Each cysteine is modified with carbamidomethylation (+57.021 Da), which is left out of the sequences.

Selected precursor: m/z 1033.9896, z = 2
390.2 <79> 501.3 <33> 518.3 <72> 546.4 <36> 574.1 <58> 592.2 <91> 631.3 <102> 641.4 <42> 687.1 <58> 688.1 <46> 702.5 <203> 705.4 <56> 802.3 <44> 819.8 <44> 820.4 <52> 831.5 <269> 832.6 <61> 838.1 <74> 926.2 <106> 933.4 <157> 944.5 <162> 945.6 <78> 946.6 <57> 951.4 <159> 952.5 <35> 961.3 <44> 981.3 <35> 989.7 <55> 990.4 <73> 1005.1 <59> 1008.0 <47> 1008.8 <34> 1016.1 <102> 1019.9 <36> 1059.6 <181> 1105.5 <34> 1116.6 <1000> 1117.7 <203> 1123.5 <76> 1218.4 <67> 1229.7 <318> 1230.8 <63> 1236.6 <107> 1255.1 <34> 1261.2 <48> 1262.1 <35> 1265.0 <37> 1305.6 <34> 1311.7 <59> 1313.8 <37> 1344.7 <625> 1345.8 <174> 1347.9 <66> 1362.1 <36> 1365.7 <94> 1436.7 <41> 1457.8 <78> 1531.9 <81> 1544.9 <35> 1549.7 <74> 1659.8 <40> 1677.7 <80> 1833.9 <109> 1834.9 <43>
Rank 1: EYDDSIDLGDIEALQGVSK
Certainty: 99%
Alternatives: none found
Chemical formula: C88H139N21O36
Monoisotopic mass: 2065.9692 Da
Intensity explained: 76%
Protein: Zinc-dependent sulfurtransferase SufU (sufU, O32163)
Precursor neutral mass: 2065.965 Da
Annotation: y5 at 518.3; y6 +L at 631.3; y7 +A at 702.5; y8 +E at 831.5; y9 +I at 944.5; y10 +D at 1059.6; y11 +G at 1116.6; y12 +L at 1229.7; y13 +D at 1344.7; y14 +I at 1457.8; y15 +S at 1544.9; b8 at 951.4; b10 +GD at 1123.5; b11 +I at 1236.6; b12 +E at 1365.7; b13 +A at 1436.7; b14 +L at 1549.7; b15 +Q at 1677.7; b17 +GV at 1833.9; y5-NH3 at 501.3; b5-H2O at 592.2; b6-H2O at 705.4; b7-H2O at 820.4; b8-H2O at 933.4; b9-H2O at 990.4; b10-H2O at 1105.5; b14-H2O at 1531.9; y8 M+1 at 832.6; y9 M+1 at 945.6; b8 M+1 at 952.5; y11 M+1 at 1117.7; y12 M+1 at 1230.8; y13 M+1 at 1345.8; b17 M+1 at 1834.9

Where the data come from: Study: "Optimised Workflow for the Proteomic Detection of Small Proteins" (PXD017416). Taxon: Bacillus subtilis subsp. subtilis str. 168. Experimental condition: strain: 168 trp+; material: cells (intracellular proteins); extract: Lys-C digest; method: LTQ Orbitrap Elite, CID. How were the ions fragmented? By CID. Fragment tolerance: 0.5 m/z.